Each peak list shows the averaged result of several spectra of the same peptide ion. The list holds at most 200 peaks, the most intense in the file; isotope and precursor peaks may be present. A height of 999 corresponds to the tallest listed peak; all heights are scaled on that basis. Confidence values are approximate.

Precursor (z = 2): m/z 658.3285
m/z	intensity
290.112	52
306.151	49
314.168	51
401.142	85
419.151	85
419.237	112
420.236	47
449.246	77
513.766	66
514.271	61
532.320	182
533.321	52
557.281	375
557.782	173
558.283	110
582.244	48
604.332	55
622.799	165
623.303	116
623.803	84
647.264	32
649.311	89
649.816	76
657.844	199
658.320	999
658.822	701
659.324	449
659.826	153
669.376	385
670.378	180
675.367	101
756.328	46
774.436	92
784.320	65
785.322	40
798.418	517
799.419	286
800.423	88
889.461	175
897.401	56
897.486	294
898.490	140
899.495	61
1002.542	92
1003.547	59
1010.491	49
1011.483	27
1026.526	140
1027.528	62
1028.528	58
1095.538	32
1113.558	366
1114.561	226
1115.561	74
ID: AMSEVEHLLMR 99%
Theoretical neutral mass: 1314.6424 Da
Share of listed intensity explained: 90%
Cleavages seen: 9 of 10
Residues the ladder does not order: M10-R11
Peaks accounted for:
y2: 306.151
y3: 419.237
y4: 532.320
y5: 669.376
y6: 798.418
y7: 897.486
y7 2+: 449.246
y8: 1026.526
y8 2+: 513.766
y9: 1113.558
y9 2+: 557.281
y10 2+: 622.799
b3: 290.112
b4: 419.151
b6: 647.264
b7: 784.320
b8: 897.401
b9: 1010.491
y9-H2O: 1095.538
b4-H2O: 401.142
a7: 756.328
precursor-H2O 2+: 649.311
precursor 2+: 658.320
y3 isotope: 420.236
y8 2+ isotope: 514.271
y4 isotope: 533.321
y9 2+ isotope: 557.782
y9 2+ 2nd isotope: 558.283
y10 2+ isotope: 623.303
y10 2+ 2nd isotope: 623.803
precursor-H2O 2+ isotope: 649.816
precursor 2+ isotope: 658.822
precursor 2+ 2nd isotope: 659.324
precursor 2+ 3rd isotope: 659.826
y5 isotope: 670.378
b7 isotope: 785.322
y6 isotope: 799.419
y6 2nd isotope: 800.423
y7 isotope: 898.490
y7 2nd isotope: 899.495
b9 isotope: 1011.483
y8 isotope: 1027.528
y8 2nd isotope: 1028.528
y9 isotope: 1114.561
y9 2nd isotope: 1115.561

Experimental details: The sample material stems from Zea mays. Spectra were acquired by CID fragmentation.